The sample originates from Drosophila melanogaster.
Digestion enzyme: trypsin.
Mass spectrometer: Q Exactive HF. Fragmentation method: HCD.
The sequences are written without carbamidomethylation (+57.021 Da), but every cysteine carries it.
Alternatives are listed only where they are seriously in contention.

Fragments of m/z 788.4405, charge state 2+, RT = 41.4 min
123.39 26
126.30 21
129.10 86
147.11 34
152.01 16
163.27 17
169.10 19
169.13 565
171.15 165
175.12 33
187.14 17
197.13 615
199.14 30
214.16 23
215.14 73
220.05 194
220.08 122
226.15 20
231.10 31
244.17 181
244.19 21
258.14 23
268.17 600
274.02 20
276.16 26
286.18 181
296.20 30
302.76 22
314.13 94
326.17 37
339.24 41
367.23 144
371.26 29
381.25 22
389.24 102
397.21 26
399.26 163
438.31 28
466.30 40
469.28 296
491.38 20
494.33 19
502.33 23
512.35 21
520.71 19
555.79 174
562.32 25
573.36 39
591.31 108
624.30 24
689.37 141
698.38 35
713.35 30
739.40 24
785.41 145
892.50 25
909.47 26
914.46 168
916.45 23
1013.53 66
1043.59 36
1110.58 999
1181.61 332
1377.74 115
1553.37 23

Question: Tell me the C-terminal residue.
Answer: Lysine (K)

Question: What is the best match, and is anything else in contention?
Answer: VVPVAPVESTQPQPK
Confidence: secure

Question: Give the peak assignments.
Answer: 1110.58 = y10, 197.13 = VP internal, 268.17 = PVA internal, 169.13 = VP-CO internal, 1181.61 = y11, 469.28 = y4, 244.17 = y2, 555.79 = y10++, 914.46 = y8, 171.15 = a2, 785.41 = y7, 367.23 = VPVA internal, 689.37 = y13++, 1377.74 = y13, 591.31 = y11++, 129.10 = y1-H2O, 1013.53 = y9, 466.30 = b5, 326.17 = PVE internal, 698.38 = y6, 147.11 = y1, 199.14 = b2, 296.20 = b3, 438.31 = a5, 397.21 = APVE internal, 226.15 = y2-H2O, 169.10 = AP internal

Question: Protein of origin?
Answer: Reticulon-like protein (Rtnl1, E1JHT6), residues 371 to 385; number of other genes with the same peptide: 1.

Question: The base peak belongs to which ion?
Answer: Ion: y10. m/z: 1110.58. Corresponds to the last 10 residues (PVESTQPQPK), charge 1+.

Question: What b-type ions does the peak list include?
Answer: b2, b3 and b5.